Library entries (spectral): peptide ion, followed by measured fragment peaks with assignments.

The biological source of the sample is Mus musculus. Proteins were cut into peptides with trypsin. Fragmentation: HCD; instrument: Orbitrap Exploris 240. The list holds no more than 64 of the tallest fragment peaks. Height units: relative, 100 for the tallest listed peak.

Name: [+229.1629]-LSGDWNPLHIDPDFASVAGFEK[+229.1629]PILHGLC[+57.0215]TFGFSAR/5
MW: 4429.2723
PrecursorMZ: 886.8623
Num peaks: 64
110.071 100 immonium H
120.081 39 immonium F
159.091 9 immonium W
175.119 9 y1
183.149 8
213.087 12 int DP
223.155 16 int LH-CO
230.170 17 tag ion
251.150 12 int LH
328.114 7 int DPD
343.254 5 b1
348.166 6
360.155 8 int PDF
366.177 14 int HID
394.711 5
451.731 7
487.307 5 b3
500.258 8
537.278 9 y5
576.313 7 int PLHID
602.334 39 b4
611.332 9
625.329 34 b9(2+)
626.797 14 y11(2+)
681.871 11 b10(2+)
684.345 12 y6
691.397 10 int GFEK[+229.1629]
739.384 43 b11(2+)
762.434 9
779.750 4 y19(3+)
785.393 14 y7
788.412 22 b5
845.425 41 b13(2+)
874.464 7 a6
902.456 81 b6
918.959 15 b14(2+)
945.422 25 y8
952.829 7 y24(3+)
954.478 10 b15(2+)
967.036 9 y15(2+)
985.178 6 y25(3+)
985.512 16 y25(3+) 13C
988.988 16 b16-H2O(2+)
997.994 11 b16(2+)
1023.855 6
1031.557 7 y16(2+)
1058.506 11 y9
1084.599 8 a8
1105.089 5 y17(2+)
1107.234 6
1112.593 44 b8
1115.528 46 y10
1133.603 31 y18(2+)
1169.122 31 y19(2+)
1218.653 6 y20(2+)
1219.158 12 y20(2+) 13C
1252.586 15 y11
1262.172 14 y21(2+)
1297.691 8 y22(2+)
1365.671 6 y12
1477.263 6 y25(2+)
1477.766 16 b11
1535.280 5
1575.809 14 y14
How sure: near certain

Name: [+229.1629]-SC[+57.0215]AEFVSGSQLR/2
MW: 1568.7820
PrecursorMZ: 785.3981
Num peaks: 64
112.087 6 immonium R-NH3
115.086 4
116.070 4
120.081 17 immonium F
145.060 4 int SG
156.113 4
156.965 4
158.092 12 y1-NH3
173.149 5
175.119 58 y1
188.159 6
216.097 4 int SQ
230.170 50 tag ion
232.092 4 int SGS
271.176 12 y2-NH3
288.203 8 y2
289.206 12 a1
317.202 20 b1
360.151 6 int SGSQ
361.117 5 int C[+57.0215]AE
381.224 4
412.693 4
416.261 4 y3
449.237 10 a2
462.226 5
473.234 4
477.232 16 b2
505.743 4
520.275 10 a3
548.269 17 b3
560.314 9 y5
630.317 5 y6-NH3
647.346 19 y6
649.316 13 a4
677.312 70 b4
739.892 5
746.414 13 y7
764.388 4
770.392 10
776.391 26 prec-H2O(2+)
796.385 16 a5
824.380 71 b5
893.483 38 y8
895.451 7 a6
923.448 44 b6
1010.480 18 b7
1022.525 21 y9
1049.491 4 b8-H2O
1067.501 11 b8
1093.561 22 y10
1126.539 6 a9
1136.523 9 b9-H2O
1154.535 18 b9
1171.561 6
1253.592 25 y11
1264.587 5 b10-H2O
1282.592 15 b10
1322.621 4
1340.624 34
1394.642 18
1397.651 11
1411.662 49
1412.662 100
1415.670 61
How sure: near certain

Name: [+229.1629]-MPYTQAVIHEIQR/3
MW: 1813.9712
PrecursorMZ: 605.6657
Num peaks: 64
110.071 100 immonium H
120.081 8
136.076 11 immonium Y
171.112 6
175.119 24 y1
181.097 7
223.155 23
230.170 48 tag ion
251.150 32
267.108 9
315.259 7
333.215 8 a1
341.685 22 y5(2+)
343.254 11
346.223 16
352.685 16
361.210 35 b1
376.275 24
380.192 11 int IHE
416.261 18 y3
417.206 12
433.297 11
443.281 8
460.233 10
472.296 8
514.318 29
538.347 14
545.304 36 y4
546.379 12
561.281 8
585.381 17
586.383 18
613.386 24
621.325 25 b3
661.408 12
665.335 7 y5-NH3
680.912 7
682.362 67 y5
692.321 14
704.363 16 b4-H2O
722.373 19 b4
727.428 30
737.454 14
741.470 11
791.389 16
793.995 7
795.446 42 y6
823.419 7
829.517 14
830.014 19
847.487 17
851.416 48
890.457 11
894.448 6
894.519 13 y7
922.453 48
960.571 22
965.551 10 y8
977.503 6
978.508 7
993.528 6
1021.521 22
1094.594 7
1134.608 6
How sure: near certain

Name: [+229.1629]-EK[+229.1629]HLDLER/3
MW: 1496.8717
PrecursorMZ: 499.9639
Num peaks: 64
110.071 27 immonium H
112.087 7 immonium R-NH3
113.071 5
116.070 6
120.081 14
136.075 12
156.123 5
158.092 5 y1-NH3
158.136 8
159.133 5
175.119 79 y1
176.160 8
207.113 6
215.138 14 int LE-CO
230.170 48 tag ion
243.134 8 int LE
304.161 5 y2
331.217 5 a1
343.254 5
344.741 11
358.739 5 b2(2+)
359.213 10 b1
361.218 30
375.273 5
376.275 31
413.271 15
415.286 6
417.245 52 y3
427.268 21 b3(2+)
463.307 7
469.812 6
472.309 6
483.810 12 b4(2+)
489.359 7
493.960 6 prec-H2O(3+)
520.329 12
521.331 15
532.271 8 y4
540.821 7
541.323 100 b5(2+)
563.348 4
570.340 11 y7(2+)
597.866 10 b6(2+)
634.860 12
645.355 8 y5
648.888 5
661.864 12
662.387 18 b7(2+)
663.377 6
668.400 5
670.377 39
670.878 76
715.455 6
746.460 5
755.429 8
756.433 15
782.414 9 y6
923.516 7
924.511 12
927.518 7
1181.626 8
1183.622 14
1187.646 6
1189.640 6
How sure: near certain

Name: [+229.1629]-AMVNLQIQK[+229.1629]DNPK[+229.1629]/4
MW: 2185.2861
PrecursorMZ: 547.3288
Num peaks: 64
110.071 8
112.087 5
115.086 4
120.081 6
125.107 25
136.075 4
140.082 4
172.077 7
175.119 22
183.149 6
207.185 14
230.170 32 tag ion
251.188 23
254.161 4
255.145 16
272.171 100
293.099 5
301.243 4
315.199 6
329.197 13
329.238 8
340.186 4
348.113 19
359.212 6
366.124 12
369.211 7
376.275 20 y1
432.247 10 b2
444.265 30
472.296 4
473.328 12 y2
498.787 12
501.287 4
507.316 8
514.297 6
531.315 9 b3
550.309 6
564.307 21
578.354 5
585.847 4 y6-NH3(2+)
594.361 9 y6(2+)
599.323 40
606.851 14
620.355 6
620.849 15
640.361 13
645.362 20 b4
650.902 11 y7(2+)
656.836 13
671.372 34
685.370 81 y4-NH3
734.486 5
741.889 8
743.393 9
758.440 6 b5
774.380 11
898.482 4
926.474 12
934.566 14
935.565 17
937.574 14
938.574 16
984.517 23
1041.501 5
How sure: near certain